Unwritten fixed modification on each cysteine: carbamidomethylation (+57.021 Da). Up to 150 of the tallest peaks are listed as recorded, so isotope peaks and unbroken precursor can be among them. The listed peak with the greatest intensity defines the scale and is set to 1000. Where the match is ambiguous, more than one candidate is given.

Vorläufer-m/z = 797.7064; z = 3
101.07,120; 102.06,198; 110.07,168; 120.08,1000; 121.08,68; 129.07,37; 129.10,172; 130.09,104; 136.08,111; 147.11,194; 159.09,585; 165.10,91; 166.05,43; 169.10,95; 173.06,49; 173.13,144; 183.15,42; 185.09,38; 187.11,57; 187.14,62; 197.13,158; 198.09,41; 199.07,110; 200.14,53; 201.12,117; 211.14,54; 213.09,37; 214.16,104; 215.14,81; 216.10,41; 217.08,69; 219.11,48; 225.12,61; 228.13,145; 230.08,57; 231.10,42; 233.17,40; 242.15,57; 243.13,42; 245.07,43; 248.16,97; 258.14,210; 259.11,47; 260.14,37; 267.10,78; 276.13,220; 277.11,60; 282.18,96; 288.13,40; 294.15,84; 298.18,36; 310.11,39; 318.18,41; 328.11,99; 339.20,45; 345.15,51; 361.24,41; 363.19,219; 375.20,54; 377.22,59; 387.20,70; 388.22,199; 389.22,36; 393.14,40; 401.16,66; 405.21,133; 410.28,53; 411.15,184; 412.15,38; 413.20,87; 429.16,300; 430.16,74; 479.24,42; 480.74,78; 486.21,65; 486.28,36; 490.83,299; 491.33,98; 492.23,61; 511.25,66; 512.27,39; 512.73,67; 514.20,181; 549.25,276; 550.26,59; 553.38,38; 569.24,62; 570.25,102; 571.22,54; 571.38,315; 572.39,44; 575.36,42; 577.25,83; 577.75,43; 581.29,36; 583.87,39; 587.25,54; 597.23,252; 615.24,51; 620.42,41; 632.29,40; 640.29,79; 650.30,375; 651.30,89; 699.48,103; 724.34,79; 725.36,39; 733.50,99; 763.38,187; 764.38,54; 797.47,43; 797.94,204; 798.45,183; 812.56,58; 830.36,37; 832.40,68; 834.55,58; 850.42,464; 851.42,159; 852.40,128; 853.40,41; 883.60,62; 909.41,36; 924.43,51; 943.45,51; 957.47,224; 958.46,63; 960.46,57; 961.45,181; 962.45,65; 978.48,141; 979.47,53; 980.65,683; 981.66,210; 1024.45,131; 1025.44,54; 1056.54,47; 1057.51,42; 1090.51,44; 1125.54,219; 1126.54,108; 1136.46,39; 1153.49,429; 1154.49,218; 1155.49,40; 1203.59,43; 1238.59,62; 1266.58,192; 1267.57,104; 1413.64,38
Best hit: NDFHPLQGDEIFQSLTGESEK
Reliability: secure, 99%
Close rivals: none close
Formula: C104H155N27O38
Precursor error: -2.2 ppm
Bond coverage: 16 of 20
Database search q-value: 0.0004
Species: Saccharomyces cerevisiae
Observed mass: 2390.097 Da
Stretches of unproven order: N1-D2, F3-H4, P5-L6, S19-E20
What each peak is: Imm-Q 101.07, Imm-E 102.06, Imm-H 110.07, Imm-F 120.08, Imm-F+i 121.08, y(1)-18 129.10, y(1)-17 130.09, y(1) 147.11, b(2) 230.08, y(2)-18 258.14, PLQ internal 339.20, y(3) 363.19, IFQ internal 389.22, y(9)-18^2 480.74, y(4) 492.23, PLQGD internal 511.25, b(9)^2 512.73, b(4) 514.20, y(5) 549.25, y(5)+i 550.26, b(10)^2 577.25, b(10)^2+i 577.75, y(6)-18 632.29, PLQGDE internal 640.29, y(6) 650.30, y(6)+i 651.30, b(6) 724.34, y(7) 763.38, y(7)+i 764.38, y(8)-18 832.40, y(8) 850.42, y(8)+i 851.42, b(7) 852.40, b(7)+i 853.40, b(8) 909.41, y(9)-18 960.46, y(9)-17 961.45, y(9)-17+i 962.45, y(9) 978.48, y(9)+i 979.47, b(9) 1024.45, y(10) 1125.54, y(10)+i 1126.54, b(10)-17 1136.46, b(10) 1153.49, b(10)+i 1154.49, b(10)+2i 1155.49, a(11) 1238.59, b(11) 1266.58, b(11)+i 1267.57, b(12) 1413.64

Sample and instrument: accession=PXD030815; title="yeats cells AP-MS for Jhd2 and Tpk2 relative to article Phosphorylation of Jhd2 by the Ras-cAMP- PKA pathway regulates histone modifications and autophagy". The sample analysed here came from Saccharomyces cerevisiae. Sample details: material: affinity-purified protein complexes from cell lysate; medium: YPD rich medium; time: grown to OD600 1.0; extract: anti-FLAG or IgG bead affinity purification, on-bead trypsin digest. The protease here was trypsin. Note that the data were acquired on Q Exactive HF with HCD fragmentation.